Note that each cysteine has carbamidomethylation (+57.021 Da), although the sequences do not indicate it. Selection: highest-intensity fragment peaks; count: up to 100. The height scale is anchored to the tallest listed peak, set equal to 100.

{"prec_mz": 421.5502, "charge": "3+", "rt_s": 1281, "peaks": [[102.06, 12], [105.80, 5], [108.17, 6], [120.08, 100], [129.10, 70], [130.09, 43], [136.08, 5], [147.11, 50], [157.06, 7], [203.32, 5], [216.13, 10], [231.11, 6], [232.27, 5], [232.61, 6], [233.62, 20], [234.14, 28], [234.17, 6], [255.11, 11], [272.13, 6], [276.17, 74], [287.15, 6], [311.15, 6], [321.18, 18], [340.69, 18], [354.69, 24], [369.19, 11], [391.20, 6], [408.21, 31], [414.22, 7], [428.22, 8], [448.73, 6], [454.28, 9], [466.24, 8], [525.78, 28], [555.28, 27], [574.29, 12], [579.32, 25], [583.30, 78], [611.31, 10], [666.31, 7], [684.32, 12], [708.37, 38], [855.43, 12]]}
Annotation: 102.06 is imm(E); 120.08 is imm(F); 129.10 is y1-H2O; 130.09 is y1-NH3; 147.11 is y1; 216.13 is y2-H2O; 233.62 is b4++; 234.14 is y2; 272.13 is int DR; 321.18 is y3; 354.69 is b6++; 369.19 is b3; 408.21 is y4; 428.22 is b7++; 466.24 is b4; 525.78 is y9++; 555.28 is y5; 574.29 is y10-H2O++; 579.32 is b5; 583.30 is y10++; 666.31 is y6-H2O; 684.32 is y6; 708.37 is b6; 855.43 is b7
First choice: PDRPIEFSSSK
Match probability: 0.99
Modified residues: none | Calculated mass: 1261.6303 Da | Explained intensity: 77% | Taxon: Homo sapiens | Precursor neutral mass: 1261.629 Da | Order taken from the database: none

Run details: The sample was sourced from Homo sapiens. Precursors were fragmented using HCD.